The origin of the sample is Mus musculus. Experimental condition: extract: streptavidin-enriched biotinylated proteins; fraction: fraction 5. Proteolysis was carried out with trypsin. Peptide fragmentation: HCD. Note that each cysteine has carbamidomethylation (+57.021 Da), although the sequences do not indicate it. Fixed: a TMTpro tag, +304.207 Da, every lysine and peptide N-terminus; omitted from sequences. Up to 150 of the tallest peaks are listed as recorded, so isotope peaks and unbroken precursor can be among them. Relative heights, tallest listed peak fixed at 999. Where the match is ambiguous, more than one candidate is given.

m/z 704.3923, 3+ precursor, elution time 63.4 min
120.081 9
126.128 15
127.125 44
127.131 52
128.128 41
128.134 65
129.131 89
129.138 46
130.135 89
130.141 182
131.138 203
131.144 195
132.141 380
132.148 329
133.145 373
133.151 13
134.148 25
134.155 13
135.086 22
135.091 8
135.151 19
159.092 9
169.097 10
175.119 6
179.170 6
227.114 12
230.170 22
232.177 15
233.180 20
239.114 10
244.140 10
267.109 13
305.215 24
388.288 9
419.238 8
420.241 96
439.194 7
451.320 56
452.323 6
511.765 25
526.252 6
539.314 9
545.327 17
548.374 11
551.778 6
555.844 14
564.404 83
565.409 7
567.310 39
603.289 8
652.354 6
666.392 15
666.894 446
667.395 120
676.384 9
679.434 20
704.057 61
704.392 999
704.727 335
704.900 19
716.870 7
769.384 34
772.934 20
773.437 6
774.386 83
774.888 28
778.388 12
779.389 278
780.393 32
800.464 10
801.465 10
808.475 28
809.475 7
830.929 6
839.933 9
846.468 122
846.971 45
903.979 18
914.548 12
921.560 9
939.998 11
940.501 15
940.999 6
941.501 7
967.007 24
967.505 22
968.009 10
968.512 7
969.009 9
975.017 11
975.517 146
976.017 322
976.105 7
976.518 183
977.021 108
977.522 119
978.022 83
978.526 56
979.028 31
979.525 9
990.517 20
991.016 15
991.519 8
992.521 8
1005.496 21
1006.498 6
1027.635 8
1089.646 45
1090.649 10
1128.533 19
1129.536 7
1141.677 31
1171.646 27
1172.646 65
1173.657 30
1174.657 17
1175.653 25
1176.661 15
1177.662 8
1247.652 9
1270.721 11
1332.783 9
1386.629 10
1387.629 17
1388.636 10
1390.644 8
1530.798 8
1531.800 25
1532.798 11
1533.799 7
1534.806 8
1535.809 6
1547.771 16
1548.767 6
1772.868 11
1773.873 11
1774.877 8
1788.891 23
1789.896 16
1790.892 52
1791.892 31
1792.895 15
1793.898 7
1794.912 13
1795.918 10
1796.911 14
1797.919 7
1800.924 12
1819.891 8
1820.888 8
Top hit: DFPDSRPAIEDLK, firm, 99%
Modifications: only the fixed ones
Calculated monoisotopic mass: 2110.1556 Da
Share of listed intensity explained: 70%
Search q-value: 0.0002
Protein match: Anaphase-promoting complex subunit 2 (Anapc2, Q8BZQ7)
Residues: 365-377
Explained peaks:
704.39,precursor 3+
666.89,y9 2+
132.14,reporter
133.15,reporter
704.73,precursor 3+ M+1
132.15,reporter
779.39,b4
131.14,reporter
131.14,reporter
130.14,reporter
846.47,y12 2+
667.40,y9 2+ M+1
420.24,b1
129.13,reporter
130.14,reporter
564.40,y2
774.39,b11 2+
128.13,reporter
451.32,y1
127.13,reporter
129.14,reporter
846.97,y12 2+ M+1
1089.65,y7
127.13,reporter
128.13,reporter
567.31,b2
780.39,b4 M+1
774.89,b11 2+ M+1
808.48,y4
511.77,b6 2+
134.15,reporter
305.22,intact tag
1005.50,b6-NH3
679.43,y3
772.93,y11 2+
135.15,reporter
545.33,y7 2+
1547.77,b11
126.13,reporter
133.15,reporter
134.16,reporter
1090.65,y7 M+1
169.10,internal PA
244.14,internal SR
120.08,immonium F
921.56,y5
539.31,a2
1332.78,y9
565.41,y2 M+1
716.87,b10 2+
809.48,y4 M+1
652.35,b9 2+
1548.77,b11 M+1
551.78,b7-NH3 2+
773.44,y11 2+ M+1
1006.50,b6-NH3 M+1
526.25,internal PAIED
830.93,b12 2+
452.32,y1 M+1